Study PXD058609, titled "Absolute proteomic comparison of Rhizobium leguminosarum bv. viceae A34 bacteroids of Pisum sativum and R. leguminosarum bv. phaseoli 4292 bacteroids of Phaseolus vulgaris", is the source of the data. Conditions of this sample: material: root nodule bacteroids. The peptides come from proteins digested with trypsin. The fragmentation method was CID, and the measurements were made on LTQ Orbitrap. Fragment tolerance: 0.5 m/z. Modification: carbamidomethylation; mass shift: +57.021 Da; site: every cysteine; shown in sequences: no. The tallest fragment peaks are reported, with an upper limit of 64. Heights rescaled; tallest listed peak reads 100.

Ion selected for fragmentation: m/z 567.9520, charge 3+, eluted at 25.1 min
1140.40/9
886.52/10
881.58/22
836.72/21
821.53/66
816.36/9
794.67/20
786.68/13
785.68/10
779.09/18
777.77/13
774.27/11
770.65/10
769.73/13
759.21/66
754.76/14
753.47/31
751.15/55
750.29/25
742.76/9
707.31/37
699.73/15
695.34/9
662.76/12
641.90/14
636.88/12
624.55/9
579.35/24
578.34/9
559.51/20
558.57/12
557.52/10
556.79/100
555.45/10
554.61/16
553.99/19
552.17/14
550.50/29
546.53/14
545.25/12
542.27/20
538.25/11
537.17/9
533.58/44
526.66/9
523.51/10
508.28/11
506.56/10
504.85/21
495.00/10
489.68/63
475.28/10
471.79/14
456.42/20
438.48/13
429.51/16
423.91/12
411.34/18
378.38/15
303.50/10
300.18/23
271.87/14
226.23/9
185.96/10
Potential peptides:
#1 NASRPINKNEAEACK - 99%
Elemental formula: C68H116N24O25S
Theoretical neutral mass: 1700.8264 Da
Matched intensity: 31%
Backbone bonds with an ion: 8 of 14
Taxon: Rhizobium leguminosarum
Peptide ends: one end was not made by the enzyme
Stretches of unproven order: S3-R4, P5-N7, A11-E12, A13-K15
Labelled peaks: y_3 = 378.38, y_7(2+) or b_4-18 = 411.34, b_4 = 429.51, y_8(2+) = 475.28, b_9-18(2+) = 489.68, b_5-18 = 508.28, y_5 = 578.34, y_6 = 707.31, b_7 = 753.47, y_13(2+) = 759.21, y_14(2+) = 794.67, y_7 = 821.53, b_8 = 881.58